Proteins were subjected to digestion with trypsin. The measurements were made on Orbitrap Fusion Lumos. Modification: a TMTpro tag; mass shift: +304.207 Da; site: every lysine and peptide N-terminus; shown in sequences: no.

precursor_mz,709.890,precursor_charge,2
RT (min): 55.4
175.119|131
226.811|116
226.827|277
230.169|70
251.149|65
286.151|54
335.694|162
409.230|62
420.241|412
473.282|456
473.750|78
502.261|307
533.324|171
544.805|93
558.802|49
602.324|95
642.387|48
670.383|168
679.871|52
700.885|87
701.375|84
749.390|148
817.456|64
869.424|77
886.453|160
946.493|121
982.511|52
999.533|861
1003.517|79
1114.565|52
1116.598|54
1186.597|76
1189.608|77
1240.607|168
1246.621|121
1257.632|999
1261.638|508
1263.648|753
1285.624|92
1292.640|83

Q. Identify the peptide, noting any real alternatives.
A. DIHFEGLQR, probability 99%

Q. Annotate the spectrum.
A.
175.119 y1+
251.149 int(IH)
286.151 y2-NH3+
409.230 b4++
420.241 b1+
473.282 y4+
473.750 b5++
502.261 b6++
533.324 b2+
558.802 b7++
602.324 y5+
642.387 a3+
670.383 b3+
700.885 precursor-H2O++
701.375 precursor-NH3++
749.390 y6+
817.456 b4+
869.424 y7-NH3+
886.453 y7+
946.493 b5+
982.511 y8-NH3+
999.533 y8+
1003.517 b6+
1116.598 b7+

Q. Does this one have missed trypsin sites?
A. None were missed.

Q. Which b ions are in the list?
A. b1, b2, b3, b4, b5, b6 and b7.

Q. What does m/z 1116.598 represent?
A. Peak at m/z 1116.598, assigned b7+: the first 7 residues (DIHFEGL), charge 1+.